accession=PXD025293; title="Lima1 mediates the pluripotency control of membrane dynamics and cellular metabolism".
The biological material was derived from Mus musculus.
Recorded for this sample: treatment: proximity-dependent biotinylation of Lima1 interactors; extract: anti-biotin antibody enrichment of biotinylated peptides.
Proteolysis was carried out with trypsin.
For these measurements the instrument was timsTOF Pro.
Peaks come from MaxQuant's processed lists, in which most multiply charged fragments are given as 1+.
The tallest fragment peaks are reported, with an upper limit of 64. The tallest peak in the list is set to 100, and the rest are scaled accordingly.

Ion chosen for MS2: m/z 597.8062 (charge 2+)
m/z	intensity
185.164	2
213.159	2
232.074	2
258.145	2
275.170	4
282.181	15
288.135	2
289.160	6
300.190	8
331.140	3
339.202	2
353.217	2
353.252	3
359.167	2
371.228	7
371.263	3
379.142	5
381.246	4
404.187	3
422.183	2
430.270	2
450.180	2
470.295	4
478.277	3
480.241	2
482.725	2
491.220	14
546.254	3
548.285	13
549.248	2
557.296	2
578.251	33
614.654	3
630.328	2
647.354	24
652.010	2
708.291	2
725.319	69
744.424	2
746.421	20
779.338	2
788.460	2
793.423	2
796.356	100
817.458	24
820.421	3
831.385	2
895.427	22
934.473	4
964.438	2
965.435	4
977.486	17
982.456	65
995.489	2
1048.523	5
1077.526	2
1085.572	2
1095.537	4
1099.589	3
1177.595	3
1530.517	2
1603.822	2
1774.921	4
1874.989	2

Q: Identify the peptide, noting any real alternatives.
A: VLSVAFSSDNR
Confidence: confident, 99%

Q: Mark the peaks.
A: 185.164 (a2), 213.159 (b2), 258.145 (int. SVA), 282.181 (b3-H2O), 289.160 (y2), 300.190 (b3), 371.228 (int. LSVA), 381.246 (b4-H2O), 404.187 (y3), 470.295 (b5), 482.725 (y9-H2O++), 491.220 (y4), 578.251 (y5), 708.291 (y6-NH3), 725.319 (y6), 796.356 (y7), 895.427 (y8), 964.438 (y9-H2O), 965.435 (y9-NH3), 982.456 (y9), 1077.526 (y10-H2O), 1095.537 (y10)

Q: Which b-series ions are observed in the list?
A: b2, b3 and b5.

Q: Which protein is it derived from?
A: Small ribosomal subunit protein RACK1 (Rack1, P68040), residues 108 to 118.

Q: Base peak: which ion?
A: mz=796.356; ion=y7; description=the last 7 residues (AFSSDNR), charge 1+